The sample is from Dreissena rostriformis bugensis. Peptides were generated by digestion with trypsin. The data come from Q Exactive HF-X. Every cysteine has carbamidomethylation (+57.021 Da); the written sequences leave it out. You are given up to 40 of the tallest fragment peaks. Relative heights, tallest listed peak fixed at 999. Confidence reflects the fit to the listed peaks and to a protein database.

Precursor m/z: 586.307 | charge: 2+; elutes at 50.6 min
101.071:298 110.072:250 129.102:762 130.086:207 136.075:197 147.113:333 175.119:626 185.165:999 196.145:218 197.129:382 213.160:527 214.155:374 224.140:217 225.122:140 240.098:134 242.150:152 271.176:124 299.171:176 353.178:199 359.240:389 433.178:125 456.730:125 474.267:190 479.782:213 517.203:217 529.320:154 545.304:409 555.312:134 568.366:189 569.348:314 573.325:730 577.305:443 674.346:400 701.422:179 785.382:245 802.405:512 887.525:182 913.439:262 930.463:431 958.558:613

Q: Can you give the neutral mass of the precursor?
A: The calculation (m/z − 1.00728) × 2 returns 1170.599 Da.

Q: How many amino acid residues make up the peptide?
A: It has 10 residues.

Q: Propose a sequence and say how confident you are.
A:
  QLQQEADLAR 99%

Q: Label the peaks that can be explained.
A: 101.07 a1 | 175.12 y1 | 214.16 a2 | 224.14 b2-H2O | 225.12 b2-NH3 | 242.15 b2 | 353.18 b3-NH3 | 359.24 y3 | 456.73 y8-H2O^2 | 474.27 y4 | 545.30 y5 | 577.31 prec-H2O^2 | 674.35 y6 | 785.38 y7-NH3 | 802.41 y7 | 913.44 y8-NH3 | 930.46 y8

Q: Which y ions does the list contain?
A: y1, y3, y4, y5, y6, y7 and y8.

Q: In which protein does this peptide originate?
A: PH domain-containing protein (DPMN_097351, A0A9D4LCT7, Dreissena polymorpha), residues 343 to 352.

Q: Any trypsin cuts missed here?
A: It has none.

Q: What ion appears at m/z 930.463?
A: The ion y8 gives the peak at m/z 930.463; it corresponds to the last 8 residues (QQEADLAR), charge 1+.